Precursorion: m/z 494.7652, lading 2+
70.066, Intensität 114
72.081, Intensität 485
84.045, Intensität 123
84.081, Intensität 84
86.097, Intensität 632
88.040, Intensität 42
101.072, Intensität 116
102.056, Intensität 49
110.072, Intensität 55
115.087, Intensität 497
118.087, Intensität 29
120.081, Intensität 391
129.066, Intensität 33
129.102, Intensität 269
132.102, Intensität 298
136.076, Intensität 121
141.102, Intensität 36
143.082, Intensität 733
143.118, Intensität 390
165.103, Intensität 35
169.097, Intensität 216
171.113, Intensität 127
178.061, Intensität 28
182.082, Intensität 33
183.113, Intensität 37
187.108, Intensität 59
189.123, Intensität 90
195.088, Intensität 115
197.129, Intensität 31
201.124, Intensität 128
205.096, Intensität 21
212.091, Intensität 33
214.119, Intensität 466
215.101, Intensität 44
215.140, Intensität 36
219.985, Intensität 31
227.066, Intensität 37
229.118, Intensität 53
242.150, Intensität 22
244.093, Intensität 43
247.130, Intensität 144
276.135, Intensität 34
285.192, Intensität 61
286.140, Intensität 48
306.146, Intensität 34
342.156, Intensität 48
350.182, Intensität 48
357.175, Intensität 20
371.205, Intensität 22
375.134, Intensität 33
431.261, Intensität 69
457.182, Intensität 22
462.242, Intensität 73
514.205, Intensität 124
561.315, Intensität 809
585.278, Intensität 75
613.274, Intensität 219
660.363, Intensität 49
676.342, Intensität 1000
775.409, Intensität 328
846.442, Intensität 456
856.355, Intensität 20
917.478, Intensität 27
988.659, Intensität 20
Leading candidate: AAAVDVRTW - 99%
Mods: none
Molecular formula: C44H69N13O13
Theoretical neutral mass: 987.5138 Da
Precursor error: +2.1 ppm
Intensity explained: 57%
Bonds covered: 8 of 8
Taxon: Homo sapiens
Precursor neutral mass: 987.516 Da
Residues whose order the peaks leave open: none
Interpreted peaks:
ion	m/z
V immonium	72.08
D immonium	88.04
a2	115.09
b2	143.08
internal AV-CO	143.12
internal AV	171.11
internal VD-CO	187.11
y1	205.10
b3	214.12
internal VD	215.10
internal AAV	242.15
internal AVD	286.14
y2	306.15
internal AAVD	357.18
internal DVR	371.21
y3	462.24
y4	561.32
y5	676.34
y6	775.41
y7	846.44
y8	917.48
Likely also present: GHFDGVQDL, 2+, precursor 494.23. Ions: y1 132.10, b2 195.09, y2 247.13, b3 342.16, b4 457.18, b5 514.21, b6 613.27, b8 856.36

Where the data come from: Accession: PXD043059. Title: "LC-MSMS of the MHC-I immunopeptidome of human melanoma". The sample material stems from Homo sapiens. Recorded for this sample: extract: MHC class I immunoprecipitated peptides. Prep note: protease digestion skipped. Data were collected on orbitrap.